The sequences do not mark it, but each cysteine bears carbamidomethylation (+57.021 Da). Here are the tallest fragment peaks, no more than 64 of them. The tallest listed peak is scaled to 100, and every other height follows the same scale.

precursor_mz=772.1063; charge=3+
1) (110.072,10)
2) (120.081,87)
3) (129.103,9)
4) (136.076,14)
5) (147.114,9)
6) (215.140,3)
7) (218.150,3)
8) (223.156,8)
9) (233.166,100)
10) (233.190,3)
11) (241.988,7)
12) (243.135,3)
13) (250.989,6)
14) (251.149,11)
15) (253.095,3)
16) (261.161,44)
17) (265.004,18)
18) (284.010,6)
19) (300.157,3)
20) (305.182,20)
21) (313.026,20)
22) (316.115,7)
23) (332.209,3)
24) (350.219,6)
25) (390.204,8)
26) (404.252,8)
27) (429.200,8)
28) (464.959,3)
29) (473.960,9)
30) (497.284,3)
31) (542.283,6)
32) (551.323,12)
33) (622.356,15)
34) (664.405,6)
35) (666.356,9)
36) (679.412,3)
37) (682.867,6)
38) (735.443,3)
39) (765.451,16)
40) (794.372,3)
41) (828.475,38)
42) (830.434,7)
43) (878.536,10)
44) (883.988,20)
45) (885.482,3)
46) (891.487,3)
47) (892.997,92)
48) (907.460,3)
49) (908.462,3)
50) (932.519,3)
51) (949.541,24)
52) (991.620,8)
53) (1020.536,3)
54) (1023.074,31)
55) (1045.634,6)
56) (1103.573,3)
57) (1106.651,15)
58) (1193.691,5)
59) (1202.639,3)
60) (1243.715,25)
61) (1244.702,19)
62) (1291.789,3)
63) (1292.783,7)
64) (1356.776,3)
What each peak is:
ion	m/z
y1	147.114
y2	218.150
y3	305.182
y4	404.252
y5	551.323
y6	664.405
y7	765.451
y8	878.536
y9	991.620
y10	1106.651
y11	1243.715
y11^2	622.356
y13^2	735.443
y15^2	828.475
y16^2	892.997
y17^2	949.541
y18^2	1023.074
y1-H2O	129.103
y16-H2O^2	883.988
int. LT	215.140
int. IH-CO	223.156
int. FL-CO	233.166
int. LE	243.135
int. IH	251.149
int. HD	253.095
int. FL	261.161
int. LEG	300.157
int. EGE	316.115
int. FLE	390.204
int. LEGE	429.200
imm H	110.072
imm F	120.081
Top candidate: [Acetyl]-VKFLEGELIHDLLTIFVSAK
Reliability: probable
Competing matches: none close
Intensity explained: 77%; Cleavages seen: 16 of 19; From protein: Eukaryotic translation initiation factor 3 subunit M (EIF3M, Q7L2H7); Measured neutral mass: 2313.297 Da; Residues whose order the peaks leave open: V1-K2, G6-E7

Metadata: This one is from Homo sapiens. Fragmented by HCD.